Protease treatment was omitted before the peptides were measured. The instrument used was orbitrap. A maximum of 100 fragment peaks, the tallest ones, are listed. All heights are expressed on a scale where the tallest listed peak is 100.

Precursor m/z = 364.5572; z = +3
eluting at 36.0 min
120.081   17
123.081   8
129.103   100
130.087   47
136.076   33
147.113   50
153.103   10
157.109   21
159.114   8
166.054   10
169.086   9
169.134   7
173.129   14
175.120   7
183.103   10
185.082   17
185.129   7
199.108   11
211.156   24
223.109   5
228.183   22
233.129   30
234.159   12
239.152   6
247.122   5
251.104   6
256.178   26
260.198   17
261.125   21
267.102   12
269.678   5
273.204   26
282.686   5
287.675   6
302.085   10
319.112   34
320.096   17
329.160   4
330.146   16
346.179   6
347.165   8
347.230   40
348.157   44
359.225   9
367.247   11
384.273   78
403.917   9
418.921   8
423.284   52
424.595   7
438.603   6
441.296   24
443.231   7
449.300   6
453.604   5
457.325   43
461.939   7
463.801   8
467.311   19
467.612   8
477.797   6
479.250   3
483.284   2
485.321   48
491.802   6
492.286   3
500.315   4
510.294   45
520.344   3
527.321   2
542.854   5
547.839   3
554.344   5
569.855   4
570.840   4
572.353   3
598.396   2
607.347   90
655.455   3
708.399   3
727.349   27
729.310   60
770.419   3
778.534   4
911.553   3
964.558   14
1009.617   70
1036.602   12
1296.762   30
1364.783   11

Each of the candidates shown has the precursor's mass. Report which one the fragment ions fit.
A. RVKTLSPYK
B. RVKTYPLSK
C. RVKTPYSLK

C, that is, RVKTPYSLK.

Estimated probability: 99%
Peak identities: 129.103 (y1-H2O), 607.347 (y5), 384.273 (b3), 147.113 (y1), 485.321 (b4), 130.087 (y1-NH3), 510.294 (y4), 348.157 (int. PYS), 457.325 (a4), 347.230 (y3), 136.076 (Imm-Y), 256.178 (b2), 228.183 (a2), 467.311 (b4-H2O), 260.198 (y2), 330.146 (int. PYS-H2O), 234.159 (b4-H2O(2+)), 367.247 (b3-NH3), 239.152 (b2-NH3), 282.686 (b5-H2O(2+)), 492.286 (y4-H2O), 708.399 (y6)